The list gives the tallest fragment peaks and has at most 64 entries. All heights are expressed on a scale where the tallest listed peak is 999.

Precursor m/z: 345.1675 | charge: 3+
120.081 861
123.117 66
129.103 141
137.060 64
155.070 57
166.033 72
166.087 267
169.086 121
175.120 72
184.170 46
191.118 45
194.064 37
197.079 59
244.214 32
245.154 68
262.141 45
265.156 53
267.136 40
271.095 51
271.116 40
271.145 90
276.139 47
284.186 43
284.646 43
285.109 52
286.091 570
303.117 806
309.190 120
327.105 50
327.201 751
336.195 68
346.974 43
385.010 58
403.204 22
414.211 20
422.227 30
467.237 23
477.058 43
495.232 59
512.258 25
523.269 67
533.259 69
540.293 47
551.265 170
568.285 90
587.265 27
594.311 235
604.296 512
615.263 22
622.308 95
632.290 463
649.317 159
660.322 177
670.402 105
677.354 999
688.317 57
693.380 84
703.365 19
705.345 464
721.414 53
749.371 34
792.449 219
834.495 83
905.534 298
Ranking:
  M[+15.9949]AERGAHVF: very likely
Modified residues: oxidation on M1 | Chemical formula: C44H68N14O13S | Theoretical neutral mass: 1032.4811 Da | Error: -0.4 ppm | Share of listed intensity explained: 23% | Cleavages seen: 3 of 8 | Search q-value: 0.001 | Protein: Transcription initiation factor TFIID subunit 2 (TAF2, Q6P1X5) | Neutral mass: 1032.481 Da | Stretches of unproven order: M1-A6
Peak identities: {"120.081": "Imm-F", "705.345": "b7-CH4SO", "632.290": "b6", "166.087": "y1", "568.285": "b6-CH4SO", "265.156": "y2", "615.263": "b6-NH3"}

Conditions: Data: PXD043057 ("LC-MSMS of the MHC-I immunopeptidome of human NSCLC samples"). The sample derives from Homo sapiens. Sample details: material: lung tumor tissue; clinical group: non-small cell lung carcinoma; extract: MHC class I immunoprecipitation (W6/32), eluted peptides. Protease digestion: not performed. Measured on orbitrap.